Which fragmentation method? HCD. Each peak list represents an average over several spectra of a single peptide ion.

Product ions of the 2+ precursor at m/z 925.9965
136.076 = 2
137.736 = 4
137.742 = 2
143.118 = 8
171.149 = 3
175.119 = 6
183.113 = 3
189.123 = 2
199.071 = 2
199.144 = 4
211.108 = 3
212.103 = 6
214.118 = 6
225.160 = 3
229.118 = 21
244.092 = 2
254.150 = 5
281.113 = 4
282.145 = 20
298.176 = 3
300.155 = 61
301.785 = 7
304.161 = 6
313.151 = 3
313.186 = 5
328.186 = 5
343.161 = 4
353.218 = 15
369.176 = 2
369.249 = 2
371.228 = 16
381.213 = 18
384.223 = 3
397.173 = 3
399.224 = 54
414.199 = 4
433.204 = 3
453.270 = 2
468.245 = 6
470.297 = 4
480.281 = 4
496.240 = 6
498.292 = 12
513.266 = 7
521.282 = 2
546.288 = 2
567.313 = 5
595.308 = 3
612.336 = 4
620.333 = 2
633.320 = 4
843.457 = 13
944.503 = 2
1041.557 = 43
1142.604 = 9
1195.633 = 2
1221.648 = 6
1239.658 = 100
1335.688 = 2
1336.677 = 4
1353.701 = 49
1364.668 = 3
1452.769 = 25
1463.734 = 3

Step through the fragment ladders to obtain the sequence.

Precursor m/z 925.9965, charge 2+, neutral mass 1849.978 Da.

From a start of water plus a proton (19.018), the y ions read from the C-terminal end:
y1 175.119: +156.101 = R
y2 304.161: +129.042 = E
y3 433.204: +129.043 = E
y4 546.288: +113.084 = L/I
y5 633.320: +87.032 = S
y7 843.457: +210.137 = possibly L/I + P
y8 944.503: +101.046 = T
y9 1041.557: +97.054 = P
y10 1142.604: +101.047 = T
y11 1239.658: +97.054 = P
y12 1353.701: +114.043 = N
y13 1452.769: +99.068 = V
MH+ - last y ion: 398.22 = unidentified residues

b series, read from the N-terminus, beginning at a proton (1.007):
b2 229.118: +228.111 = possibly D + L/I, or E + V, or M + P
b3 300.155: +71.037 = A
b4 399.224: +99.069 = V
b5 498.292: +99.068 = V
b6 612.336: +114.044 = N

From these steps alone: [228.111]AVVNPTPT[210.137]SLEER. Read L as L or I.

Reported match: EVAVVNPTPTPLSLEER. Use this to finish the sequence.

228.111 = EV (calculated 228.111)
210.137 = PL (calculated 210.137)
The whole peptide comes to 1849.979 Da, against 1849.978 measured.

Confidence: 0.99
Annotation: y11 (1239.66), b3 (300.16), b4 (399.22), y12 (1353.70), y9 (1041.56), y13 (1452.77), b2 (229.12), b3-H2O (282.15), b4-H2O (381.21), a4 (371.23), y7 (843.46), b5 (498.29), y10 (1142.60), int NP (212.10), y2 (304.16), y1 (175.12), y11-H2O (1221.65), int VN (214.12), int VVN (313.19), a5 (470.30), y12-NH3 (1336.68), b6 (612.34), int VV (199.14), y5 (633.32), b5-H2O (480.28), int AVVN (384.22), b6-NH3 (595.31), int NPT (313.15), b2-H2O (211.11), y3 (433.20), int VV-CO (171.15), int PLS (298.18), int VAVV (369.25), y11++ (620.33), y9++ (521.28), y4 (546.29), y8 (944.50), y12-H2O (1335.69)